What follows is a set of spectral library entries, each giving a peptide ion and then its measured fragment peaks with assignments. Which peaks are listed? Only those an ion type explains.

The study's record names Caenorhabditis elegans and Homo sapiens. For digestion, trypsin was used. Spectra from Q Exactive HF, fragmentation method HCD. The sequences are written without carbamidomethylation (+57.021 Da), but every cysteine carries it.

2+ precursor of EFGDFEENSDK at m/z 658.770
102.055 123 a(1)
120.081 999 imm F
129.102 220 y(1)-H2O
130.086 131 y(1)-NH3
145.061 50 GD-CO internal
147.113 243 y(1)
173.056 53 GD internal
202.083 27 NS internal
205.098 35 FG internal
226.082 29 EN-H2O internal
235.108 97 DF-CO internal
244.093 36 EN internal
244.130 30 y(2)-H2O
249.123 991 a(2)
259.108 586 b(2)-H2O
262.140 139 y(2)
263.103 40 DF internal
277.119 208 b(2)
316.129 88 b(3)-H2O
320.125 94 FGD internal
331.161 28 y(3)-H2O
349.171 194 y(3)
406.160 30 FEE internal
431.156 251 b(4)-H2O
434.690 29 y(7)^2
445.204 23 y(4)-H2O
446.194 68 y(4)-NH3
449.169 32 b(4)
463.215 246 y(4)
574.247 100 y(5)-H2O
575.237 58 y(5)-NH3
592.259 309 y(5)
703.286 118 y(6)-H2O
721.302 312 y(6)
851.346 31 y(7)-NH3
868.372 252 y(7)
983.394 84 y(8)
1022.408 35 y(9)-H2O
1040.416 286 y(9)
Reliability: firm

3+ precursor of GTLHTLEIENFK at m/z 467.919
102.055 539 imm E
110.072 734 imm H
120.081 999 imm F
129.102 837 y(1)-H2O
130.087 559 y(1)-NH3
131.082 330 a(2)
141.066 125 b(2)-H2O
147.113 862 y(1)
159.077 242 b(2)
254.151 89 b(3)-H2O
294.182 465 y(2)
352.201 144 TLH internal
357.178 138 IEN internal
408.225 324 y(3)
409.222 165 b(4)
481.241 80 HTLE internal
492.256 713 b(5)-H2O
510.268 111 b(5)
519.259 254 y(4)-H2O
537.268 463 y(4)
556.792 111 y(9)-H2O^2
605.339 94 b(6)-H2O
650.353 332 y(5)
734.384 87 b(7)-H2O
752.395 156 b(7)
761.387 111 y(6)-H2O
779.392 140 y(6)
Reliability: firm